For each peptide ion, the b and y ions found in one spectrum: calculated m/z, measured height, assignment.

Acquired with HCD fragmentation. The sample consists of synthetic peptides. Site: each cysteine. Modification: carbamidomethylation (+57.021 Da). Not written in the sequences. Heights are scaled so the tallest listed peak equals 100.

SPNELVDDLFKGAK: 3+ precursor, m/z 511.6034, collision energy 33
- 893.473, 100% "y8+"
- 550.335, 87% "y5+"
- 992.541, 55% "y9+"
- 275.171, 48% "y3+"
- 553.316, 48% "y10++"
- 496.774, 45% "y9++"
- 147.113, 43% "y1+"
- 778.446, 43% "y7+"
- 674.859, 40% "y12++"
- 541.262, 39% "b5+"
- 185.092, 33% "b2+"
- 403.266, 33% "y4+"
- 428.178, 33% "b4+"
- 447.240, 29% "y8++"
- 389.727, 28% "y7++"
- 617.838, 22% "y11++"
- 663.419, 22% "y6+"
- 332.213, 21% "y6++"
- 1105.625, 20% "y10+"
- 275.671, 15% "y5++"
- 723.385, 13% "y13++"
- 870.384, 12% "b8+"
- 299.135, 10% "b3+"
- 640.330, 9% "b6+"

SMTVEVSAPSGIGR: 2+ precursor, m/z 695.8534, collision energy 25
- 744.400, 100% "y8+"
- 586.331, 73% "y6+"
- 972.511, 65% "y10+"
- 843.468, 53% "y9+"
- 657.368, 40% "y7+"
- 320.127, 17% "b3+"
- 1071.579, 17% "y11+"
- 548.238, 16% "b5+"
- 219.080, 11% "b2+"
- 647.307, 10% "b6+"
- 1172.627, 10% "y12+"
- 232.140, 8% "y2+"
- 419.196, 7% "b4+"
- 734.339, 6% "b7+"
- 805.376, 5% "b8+"
- 489.278, 3% "y5+"
- 586.817, 3% "y12++"
- 402.246, 2% "y4+"
- 486.759, 2% "y10++"
- 422.238, 1% "y9++"
- 536.293, 1% "y11++"

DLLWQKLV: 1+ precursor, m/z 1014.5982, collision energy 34
- 342.202, 100% "b3+"
- 229.118, 62% "b2+"
- 359.265, 41% "y3+"
- 528.282, 39% "b4+"
- 897.519, 36% "b7+"
- 656.340, 16% "b5+"
- 487.324, 14% "y4+"
- 673.403, 11% "y5+"
- 231.170, 4% "y2+"
- 784.435, 4% "b6+"
- 786.487, 3% "y6+"
- 899.571, 1% "y7+"

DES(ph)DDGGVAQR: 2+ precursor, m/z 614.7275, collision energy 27
- 374.215, 100% "y3+"
- 587.326, 81% "y6+"
- 984.378, 45% "y9+"
- 303.178, 39% "y2+"
- 702.353, 37% "y7+"
- 817.380, 37% "y8+"
- 175.119, 34% "y1+"
- 530.305, 34% "y5+"
- 245.077, 33% "b2+"
- 473.283, 26% "y4+"
- 855.240, 12% "b8+"

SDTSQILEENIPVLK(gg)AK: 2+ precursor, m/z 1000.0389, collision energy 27
- 769.493, 100% "y6+"
- 1367.789, 69% "y11+"
- 1254.705, 53% "y10+"
- 1125.663, 32% "y9+"
- 632.289, 30% "b6+"
- 1230.585, 26% "b11+"
- 996.620, 25% "y8+"
- 519.205, 22% "b5+"
- 1480.873, 18% "y12+"
- 460.288, 15% "y3+"
- 573.372, 13% "y4+"
- 882.577, 13% "y7+"
- 745.373, 11% "b7+"
- 874.415, 11% "b8+"
- 218.150, 10% "y2+"
- 1003.458, 9% "b9+"
- 1117.501, 9% "b10+"
- 304.114, 8% "b3+"
- 391.146, 5% "b4+"
- 147.113, 4% "y1+"
- 848.486, 4% "y14++"

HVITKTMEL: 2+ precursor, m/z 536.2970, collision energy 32
- 237.135, 100% "b2+"
- 835.459, 51% "y7+"
- 722.375, 22% "y6+"
- 350.219, 19% "b3+"
- 621.328, 16% "y5+"
- 934.528, 15% "y8+"
- 470.750, 13% "b8++"
- 579.361, 10% "b5+"
- 132.102, 9% "y1+"
- 451.266, 9% "b4+"
- 406.228, 8% "b7++"
- 261.145, 7% "y2+"
- 680.409, 7% "b6+"
- 340.708, 5% "b6++"
- 811.449, 5% "b7+"

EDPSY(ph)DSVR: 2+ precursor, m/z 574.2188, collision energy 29
- 452.184, 100% "y7++"
- 903.361, 12% "y7+"
- 806.308, 9% "y6+"
- 476.246, 5% "y4+"
- 719.276, 5% "y5+"
- 361.219, 3% "y3+"
- 175.119, 2% "y1+"
- 245.077, 2% "b2+"
- 509.698, 2% "y8++"

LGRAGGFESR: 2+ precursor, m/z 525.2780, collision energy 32
- 262.151, 100% "y2+"
- 788.405, 83% "b8+"
- 723.342, 35% "y7+"
- 175.119, 21% "y1+"
- 652.305, 20% "y6+"
- 327.214, 14% "b3+"
- 659.362, 13% "b7+"
- 875.437, 11% "b9+"
- 595.283, 5% "y5+"
- 171.113, 4% "b2+"
- 440.225, 4% "y8++"
- 468.736, 4% "y9++"
- 512.294, 3% "b6+"
- 391.194, 2% "y3+"
- 394.706, 2% "b8++"
- 398.251, 2% "b4+"
- 538.262, 2% "y4+"
- 438.222, 1% "b9++"
- 455.272, 1% "b5+"

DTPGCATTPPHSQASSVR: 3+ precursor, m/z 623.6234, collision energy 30
- 533.275, 100% "y10++"
- 778.368, 38% "y15++"
- 826.894, 33% "y16++"
- 669.842, 31% "y13++"
- 1065.544, 28% "y10+"
- 583.799, 21% "y11++"
- 749.857, 21% "y14++"
- 734.379, 18% "y7+"
- 634.323, 15% "y12++"
- 968.491, 10% "y9+"
- 217.082, 8% "b2+"
- 484.749, 8% "y9++"
- 647.347, 8% "y6+"
- 436.223, 5% "y8++"
- 519.289, 5% "y5+"
- 871.438, 5% "y8+"

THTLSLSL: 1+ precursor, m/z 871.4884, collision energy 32
- 239.114, 100% "b2+"
- 340.162, 61% "b3+"
- 540.278, 20% "b5+"
- 453.246, 13% "b4+"
- 653.362, 7% "b6+"
- 740.394, 6% "b7+"
- 219.134, 5% "y2+"
- 770.441, 2% "y7+"
- 332.218, 1% "y3+"
- 419.250, 1% "y4+"
- 633.382, 1% "y6+"

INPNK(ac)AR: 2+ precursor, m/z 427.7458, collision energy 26
- 627.357, 100% "y5+"
- 314.182, 75% "y5++"
- 228.134, 22% "b2+"
- 530.305, 8% "y4+"
- 371.204, 7% "y6++"
- 741.400, 7% "y6+"
- 416.262, 4% "y3+"
- 175.119, 2% "y1+"
- 246.156, 2% "y2+"

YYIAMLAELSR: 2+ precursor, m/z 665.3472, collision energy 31
- 890.476, 100% "y8+"
- 327.134, 84% "b2+"
- 1003.560, 73% "y9+"
- 819.439, 54% "y7+"
- 688.399, 45% "y6+"
- 575.315, 42% "y5+"
- 440.218, 19% "b3+"
- 504.278, 12% "y4+"
- 175.119, 10% "y1+"
- 511.255, 10% "b4+"
- 375.235, 8% "y3+"
- 1166.624, 7% "y10+"
- 262.151, 5% "y2+"
- 642.296, 4% "b5+"
- 410.223, 2% "y7++"
- 502.284, 1% "y9++"